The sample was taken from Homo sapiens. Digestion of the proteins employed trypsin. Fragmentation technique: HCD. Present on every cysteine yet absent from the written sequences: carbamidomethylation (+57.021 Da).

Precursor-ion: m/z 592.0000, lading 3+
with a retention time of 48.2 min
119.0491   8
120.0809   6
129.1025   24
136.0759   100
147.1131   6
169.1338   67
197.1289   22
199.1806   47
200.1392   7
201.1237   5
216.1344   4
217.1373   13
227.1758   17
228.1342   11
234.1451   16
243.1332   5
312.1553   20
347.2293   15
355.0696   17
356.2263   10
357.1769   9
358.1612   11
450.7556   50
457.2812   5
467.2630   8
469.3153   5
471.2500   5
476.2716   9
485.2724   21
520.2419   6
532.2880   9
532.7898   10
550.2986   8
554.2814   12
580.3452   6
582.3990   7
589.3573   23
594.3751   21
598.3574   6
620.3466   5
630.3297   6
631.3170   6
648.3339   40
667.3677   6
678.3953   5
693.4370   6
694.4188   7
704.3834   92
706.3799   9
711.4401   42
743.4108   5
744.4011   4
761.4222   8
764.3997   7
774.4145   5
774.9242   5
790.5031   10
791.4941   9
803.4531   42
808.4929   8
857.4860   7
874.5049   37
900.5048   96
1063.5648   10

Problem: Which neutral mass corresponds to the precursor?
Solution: The neutral mass is 1772.978 Da, from (m/z − 1.00728) × 3.

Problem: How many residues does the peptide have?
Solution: The peptide is 15 residues long.

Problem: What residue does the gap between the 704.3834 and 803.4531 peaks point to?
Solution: The interval measures 99.0697 and matches valine (V), residue mass 99.0684.

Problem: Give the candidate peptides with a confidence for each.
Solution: LIKNIEYPVDLEISK
Chance of being right: 90%
Close rivals: n/a

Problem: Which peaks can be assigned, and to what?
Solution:
y(1) 147.1131
y(2) 234.1451
y(3) 347.2293
y(4) 476.2716
y(5) 589.3573
y(6) 704.3834
y(7) 803.4531
y(8) 900.5048
y(8)++ 450.7556
y(9) 1063.5648
y(9)++ 532.2880
y(13)++ 774.4145
b(2) 227.1758
b(4) 469.3153
b(5) 582.3990
b(6) 711.4401
b(6)++ 356.2263
b(7) 874.5049
y(1)-H2O 129.1025
y(2)-H2O 216.1344
b(3)-H2O++ 169.1338
b(6)-H2O 693.4370
b(6)-NH3 694.4188
b(7)-NH3 857.4860
a(2) 199.1806
int. PV 197.1289
int. NI-CO 200.1392
int. IS 201.1237
int. NI 228.1342
int. IE 243.1332
int. PVD 312.1553
int. NIE 357.1769
int. DLE 358.1612
int. KNIE 485.2724
int. NIEY 520.2419
int. PVDLE 554.2814
int. PVDLEI 667.3677
imm(Y) 136.0759
y(9)++ isotope 532.7898

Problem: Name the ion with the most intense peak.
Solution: The annotation at m/z 136.0759 is imm(Y), which stands for the immonium ion of tyrosine.

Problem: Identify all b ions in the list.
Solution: b2, b4, b5, b6 and b7.

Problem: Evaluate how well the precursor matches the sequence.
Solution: Computed m/z 592.0047, giving -8.0 ppm error.